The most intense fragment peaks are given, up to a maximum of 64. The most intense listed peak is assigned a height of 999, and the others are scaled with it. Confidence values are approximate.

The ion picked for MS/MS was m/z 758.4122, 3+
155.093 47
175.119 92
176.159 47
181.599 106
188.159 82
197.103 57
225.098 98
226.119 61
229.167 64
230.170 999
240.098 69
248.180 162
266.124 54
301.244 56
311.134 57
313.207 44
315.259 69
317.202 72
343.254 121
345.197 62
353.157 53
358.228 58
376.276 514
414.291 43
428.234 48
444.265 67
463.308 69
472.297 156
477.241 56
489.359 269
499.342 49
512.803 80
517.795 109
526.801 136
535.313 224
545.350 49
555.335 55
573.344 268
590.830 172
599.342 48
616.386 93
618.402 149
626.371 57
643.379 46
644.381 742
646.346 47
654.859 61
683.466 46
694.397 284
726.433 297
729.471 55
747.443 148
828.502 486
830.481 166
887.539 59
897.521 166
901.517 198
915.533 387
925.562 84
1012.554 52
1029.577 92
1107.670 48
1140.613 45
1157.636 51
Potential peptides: {"(+229.16)-LETAIASHQQAM(+15.99)EELK(+229.16)": 0.99}
Mass error: +0.4 ppm | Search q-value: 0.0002 | Precursor neutral mass: 2272.215 Da
Assigned peaks: {"y1": 376.276, "y2": 489.359, "y3": 618.402, "y4": 747.443, "b1": 343.254, "b2": 472.297, "b3": 573.344, "b4": 644.381, "b6": 828.502, "b7": 915.533, "b8++": 526.801, "b9++": 590.830, "b10++": 654.859, "y5-CH4SO": 830.481, "y6-CH4SO": 901.517, "y7-CH4SO": 1029.577, "y8-CH4SO": 1157.636, "b3-H2O": 555.335, "b4-H2O": 626.371, "b7-H2O": 897.521, "b8-H2O++": 517.795, "b10-NH3++": 646.346, "a1": 315.259, "a3": 545.350, "a4": 616.386, "a7": 887.539, "internal SH-CO": 197.103, "internal SH": 225.098, "internal HQ": 266.124, "internal SHQ": 353.157, "tag ion": 230.170}

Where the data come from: Species of origin: Rattus norvegicus. Sample details: material: whole brain. Digestion of the proteins employed trypsin. Spectra were acquired by HCD fragmentation; the instrument was Orbitrap Fusion.